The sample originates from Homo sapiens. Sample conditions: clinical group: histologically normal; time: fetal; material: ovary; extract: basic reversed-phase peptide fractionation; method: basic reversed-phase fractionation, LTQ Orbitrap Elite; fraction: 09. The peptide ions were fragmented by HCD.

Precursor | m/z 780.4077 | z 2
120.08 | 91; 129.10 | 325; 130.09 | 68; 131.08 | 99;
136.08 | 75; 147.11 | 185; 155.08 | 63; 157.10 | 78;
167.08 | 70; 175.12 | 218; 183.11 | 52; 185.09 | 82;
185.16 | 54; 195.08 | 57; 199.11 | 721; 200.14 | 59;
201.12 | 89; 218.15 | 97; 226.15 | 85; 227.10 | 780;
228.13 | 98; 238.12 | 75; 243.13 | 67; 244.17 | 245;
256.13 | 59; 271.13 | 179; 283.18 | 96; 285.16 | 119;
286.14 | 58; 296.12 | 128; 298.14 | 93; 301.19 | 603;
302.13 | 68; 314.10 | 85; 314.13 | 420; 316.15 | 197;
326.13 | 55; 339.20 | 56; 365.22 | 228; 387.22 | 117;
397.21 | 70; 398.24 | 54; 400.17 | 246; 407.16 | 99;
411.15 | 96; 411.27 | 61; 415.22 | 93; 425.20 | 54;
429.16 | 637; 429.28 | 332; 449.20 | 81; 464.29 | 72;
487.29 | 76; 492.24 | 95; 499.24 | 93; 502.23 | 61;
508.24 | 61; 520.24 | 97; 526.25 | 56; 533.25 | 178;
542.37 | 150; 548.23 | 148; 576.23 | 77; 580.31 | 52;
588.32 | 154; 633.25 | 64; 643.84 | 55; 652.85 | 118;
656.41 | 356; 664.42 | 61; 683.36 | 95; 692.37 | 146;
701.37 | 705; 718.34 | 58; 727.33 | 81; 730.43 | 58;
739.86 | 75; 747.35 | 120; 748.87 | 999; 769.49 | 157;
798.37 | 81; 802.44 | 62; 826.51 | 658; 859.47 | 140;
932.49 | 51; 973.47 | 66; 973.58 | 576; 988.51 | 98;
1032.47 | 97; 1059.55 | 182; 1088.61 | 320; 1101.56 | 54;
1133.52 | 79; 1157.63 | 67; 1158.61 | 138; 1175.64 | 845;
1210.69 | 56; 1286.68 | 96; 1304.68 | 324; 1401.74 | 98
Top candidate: ASPESDFGINLKGPK
How sure: 99%
Other possibilities: none
Modifications: none; Molecular formula: C69H110N18O23; Matched intensity: 65%; Cleavages seen: 13 of 14; From protein: Neuroblast differentiation-associated protein AHNAK (AHNAK, Q09666); Taxon: Homo sapiens; Neutral mass: 1558.801 Da; Residues whose order the peaks leave open: A1-S2
Labelled peaks: imm. F 120.08 | y1-H2O 129.10 | y1-NH3 130.09 | a2 131.08 | y1 147.11 | int(GP) 155.08 | int(SP-CO) 157.10 | int(SP-H2O) 167.08 | int(SP) 185.09 | int(PE-CO) 199.11 | y2-H2O 226.15 | int(PE) 227.10 | a3 228.13 | b3-H2O 238.12 | y2 244.17 | b3 256.13 | y3-H2O 283.18 | int(GIN) 285.16 | int(SPE-H2O) 296.12 | y3 301.19 | int(SPE) 314.13 | int(GINL) 398.24 | int(SDFG) 407.16 | y4-H2O 411.27 | int(PESD) 429.16 | y4 429.28 | y9^2 487.29 | y5 542.37 | int(PESDF) 576.23 | y11^2 588.32 | int(PESDFG) 633.25 | y12-H2O^2 643.84 | y12^2 652.85 | y6 656.41 | y13-H2O^2 692.37 | y13^2 701.37 | y7 769.49 | y8 826.51 | y9 973.58 | y10 1088.61 | y11-H2O 1157.63 | y11-NH3 1158.61 | y11 1175.64 | y12-H2O 1286.68 | y12 1304.68 | y13 1401.74